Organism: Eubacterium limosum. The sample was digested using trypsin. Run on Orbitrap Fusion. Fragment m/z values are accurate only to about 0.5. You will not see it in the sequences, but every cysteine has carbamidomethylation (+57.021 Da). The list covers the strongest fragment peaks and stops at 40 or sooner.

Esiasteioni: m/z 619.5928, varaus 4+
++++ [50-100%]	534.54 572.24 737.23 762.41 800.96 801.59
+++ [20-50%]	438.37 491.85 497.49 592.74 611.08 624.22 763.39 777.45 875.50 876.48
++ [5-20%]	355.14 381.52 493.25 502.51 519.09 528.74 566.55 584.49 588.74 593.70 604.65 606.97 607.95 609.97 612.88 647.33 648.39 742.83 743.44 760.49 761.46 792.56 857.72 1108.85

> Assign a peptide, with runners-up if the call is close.
NIHAVLIFKPLPEQLDEEEIK (prob. 99%)

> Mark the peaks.
y_5 (647.33), y_6 (762.41), y_7 (875.50), y_7 2+ (438.37), y_8 2+ (502.51), b_6 (648.39), b_7 (761.46), b_9 2+ (519.09), b_11 2+ (624.22), b_13 2+ (737.23), b_13 3+ (491.85), b_14 2+ (800.96), b_14 3+ (534.54), b_15 2+ (857.72), b_19 2+ (1108.85), b_7-H2O (743.44), b_7 2+ or y_6 2+ (381.52), b_15 3+ or y_14 3+ (572.24), y_6 M+1 (763.39), y_7 M+1 (876.48)

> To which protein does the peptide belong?
Bifunctional protein FolD (folD, A0AAC9QSF5), residues 90 to 110.